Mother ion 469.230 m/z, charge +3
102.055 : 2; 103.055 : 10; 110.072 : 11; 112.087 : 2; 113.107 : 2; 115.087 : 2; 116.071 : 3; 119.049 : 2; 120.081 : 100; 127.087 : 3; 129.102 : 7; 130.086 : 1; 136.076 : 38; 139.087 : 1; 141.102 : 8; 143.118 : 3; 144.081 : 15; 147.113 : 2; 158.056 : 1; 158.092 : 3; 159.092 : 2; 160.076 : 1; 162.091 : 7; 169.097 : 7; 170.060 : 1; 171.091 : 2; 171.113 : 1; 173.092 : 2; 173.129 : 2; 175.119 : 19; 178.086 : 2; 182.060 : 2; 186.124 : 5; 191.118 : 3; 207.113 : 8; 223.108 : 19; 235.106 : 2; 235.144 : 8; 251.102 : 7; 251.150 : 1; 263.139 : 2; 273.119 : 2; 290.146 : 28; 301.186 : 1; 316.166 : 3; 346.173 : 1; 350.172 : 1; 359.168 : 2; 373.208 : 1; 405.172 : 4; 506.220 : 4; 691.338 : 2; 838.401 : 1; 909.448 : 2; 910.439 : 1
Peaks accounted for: 175.12 y1, 290.15 y2, 691.34 y5, 346.17 y5^2, 838.40 y6, 909.45 y7, 235.11 b2, 158.09 y1-NH3, 273.12 y2-NH3, 207.11 a2, 143.12 internal VA-CO, 171.11 internal VA, 223.11 internal SY-CO, 235.14 internal YV-CO, 251.10 internal SY, 263.14 internal YV, 350.17 internal SYV, 112.09 Imm-R-NH3, 120.08 Imm-F, 136.08 Imm-Y
Best match: FSYVAFK[Carboxymethyl]TNDR (more likely than not)
Measured neutral mass: 1404.668 Da

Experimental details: The protease used was trypsin. Precursor fragmentation: HCD.